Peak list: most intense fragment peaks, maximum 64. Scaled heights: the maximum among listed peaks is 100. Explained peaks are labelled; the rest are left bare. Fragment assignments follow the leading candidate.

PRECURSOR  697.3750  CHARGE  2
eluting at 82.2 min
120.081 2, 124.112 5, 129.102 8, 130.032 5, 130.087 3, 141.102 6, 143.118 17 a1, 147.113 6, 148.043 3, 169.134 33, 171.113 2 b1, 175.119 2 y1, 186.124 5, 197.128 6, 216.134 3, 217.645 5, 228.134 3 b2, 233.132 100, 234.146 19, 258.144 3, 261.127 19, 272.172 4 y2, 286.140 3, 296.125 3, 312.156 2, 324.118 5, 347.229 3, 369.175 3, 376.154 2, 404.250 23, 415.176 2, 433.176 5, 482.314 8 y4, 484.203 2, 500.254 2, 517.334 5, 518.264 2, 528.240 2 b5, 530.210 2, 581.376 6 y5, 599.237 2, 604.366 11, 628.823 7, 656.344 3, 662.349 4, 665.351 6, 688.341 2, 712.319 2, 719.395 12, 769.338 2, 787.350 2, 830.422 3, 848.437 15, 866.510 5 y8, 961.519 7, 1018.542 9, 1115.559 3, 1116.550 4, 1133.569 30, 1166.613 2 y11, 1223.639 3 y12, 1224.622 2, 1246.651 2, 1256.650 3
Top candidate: (cam)-IGGNEGIDVPIPR
Match probability: 0.25
Runners-up: IGGNE(cam)GIDVPIPR [0.15]
Positional isomers that this scan does not fully resolve.
Observed mass: 1392.735 Da

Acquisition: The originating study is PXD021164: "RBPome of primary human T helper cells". The sample is from Homo sapiens. Experimental condition: material: CD4+ T helper cells (TH0 culture); treatment: UV crosslinking; extract: oligo-dT RNA interactome capture eluate, RNase treated. Digestion protease: trypsin. The measurements used Q Exactive HF as the mass spectrometer and HCD for fragmentation.